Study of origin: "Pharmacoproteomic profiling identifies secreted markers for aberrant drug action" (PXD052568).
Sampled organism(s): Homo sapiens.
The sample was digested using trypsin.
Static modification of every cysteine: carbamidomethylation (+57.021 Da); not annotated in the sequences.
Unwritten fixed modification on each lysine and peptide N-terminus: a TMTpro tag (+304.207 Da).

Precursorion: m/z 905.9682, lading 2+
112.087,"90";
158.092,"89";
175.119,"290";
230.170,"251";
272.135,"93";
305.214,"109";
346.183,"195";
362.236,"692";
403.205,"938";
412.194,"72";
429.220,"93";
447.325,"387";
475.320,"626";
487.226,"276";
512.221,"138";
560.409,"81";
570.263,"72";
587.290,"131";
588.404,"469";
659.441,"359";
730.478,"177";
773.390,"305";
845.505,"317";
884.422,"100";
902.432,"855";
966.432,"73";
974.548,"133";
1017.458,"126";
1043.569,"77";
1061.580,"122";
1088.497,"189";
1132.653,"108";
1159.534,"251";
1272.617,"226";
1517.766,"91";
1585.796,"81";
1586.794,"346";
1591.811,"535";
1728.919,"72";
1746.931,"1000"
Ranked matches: {"GILAADESVGTM(+15.99)GNR": "secure"}
Intensity explained: 62%; Bonds covered: 10 of 14; Stretches of unproven order: V9-M12, G13-N14
Ion assignments:
112.087,"90" [immonium R-NH3];
158.092,"89" [y1-NH3];
175.119,"290" [y1];
230.170,"251" [unassigned];
272.135,"93" [y2-NH3];
305.214,"109" [tag ion];
346.183,"195" [y3];
362.236,"692" [b1];
403.205,"938" [unassigned];
412.194,"72" [unassigned];
429.220,"93" [y4-CH4SO];
447.325,"387" [a2];
475.320,"626" [b2];
487.226,"276" [unassigned];
512.221,"138" [unassigned];
560.409,"81" [a3];
570.263,"72" [unassigned];
587.290,"131" [y6-CH4SO];
588.404,"469" [b3];
659.441,"359" [b4];
730.478,"177" [b5];
773.390,"305" [y8-CH4SO];
845.505,"317" [b6];
884.422,"100" [unassigned];
902.432,"855" [y9-CH4SO];
966.432,"73" [y9];
974.548,"133" [b7];
1017.458,"126" [y10-CH4SO];
1043.569,"77" [b8-H2O];
1061.580,"122" [b8];
1088.497,"189" [y11-CH4SO];
1132.653,"108" [unassigned];
1159.534,"251" [y12-CH4SO];
1272.617,"226" [y13-CH4SO];
1517.766,"91" [unassigned];
1585.796,"81" [unassigned];
1586.794,"346" [unassigned];
1591.811,"535" [unassigned];
1728.919,"72" [unassigned];
1746.931,"1000" [unassigned]